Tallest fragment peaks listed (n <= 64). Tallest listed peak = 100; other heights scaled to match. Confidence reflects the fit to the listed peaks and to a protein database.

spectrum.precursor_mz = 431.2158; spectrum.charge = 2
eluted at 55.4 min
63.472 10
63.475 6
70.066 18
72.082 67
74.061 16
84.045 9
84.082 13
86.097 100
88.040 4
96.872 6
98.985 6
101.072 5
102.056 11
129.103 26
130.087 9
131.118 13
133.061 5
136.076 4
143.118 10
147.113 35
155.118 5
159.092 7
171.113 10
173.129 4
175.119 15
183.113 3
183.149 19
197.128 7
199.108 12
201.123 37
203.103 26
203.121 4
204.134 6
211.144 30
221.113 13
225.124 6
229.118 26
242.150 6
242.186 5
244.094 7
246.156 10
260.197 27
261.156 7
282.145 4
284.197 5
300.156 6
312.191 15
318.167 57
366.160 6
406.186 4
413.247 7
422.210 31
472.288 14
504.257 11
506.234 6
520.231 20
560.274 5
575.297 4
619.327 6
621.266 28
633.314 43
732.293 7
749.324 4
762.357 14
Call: VEINC[Carbamidomethyl]AR (almost certain, 99%)
Modifications: carbamidomethylation on C5
Matched intensity: 40%
Backbone bonds with an ion: 6 of 6
Stretches of unproven order: none
Fragment annotation:
| m/z | ion |
|---|---|
| 72.082 | imm(V) |
| 84.045 | imm(E-H2O) |
| 86.097 | imm(L/I) |
| 102.056 | imm(E) |
| 175.119 | y_1 |
| 201.123 | a_2 |
| 229.118 | b_2 |
| 246.156 | y_2 |
| 406.186 | y_3 |
| 422.210 | p-H2O^2 |
| 520.231 | y_4 |
| 633.314 | y_5 |
| 762.357 | y_6 |

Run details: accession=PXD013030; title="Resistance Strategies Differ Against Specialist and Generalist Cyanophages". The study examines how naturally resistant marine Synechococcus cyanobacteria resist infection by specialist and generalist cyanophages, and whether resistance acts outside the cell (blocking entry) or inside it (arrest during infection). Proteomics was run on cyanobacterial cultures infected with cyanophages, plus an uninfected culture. Proteins were subjected to digestion with trypsin. Acquired on Q Exactive with HCD.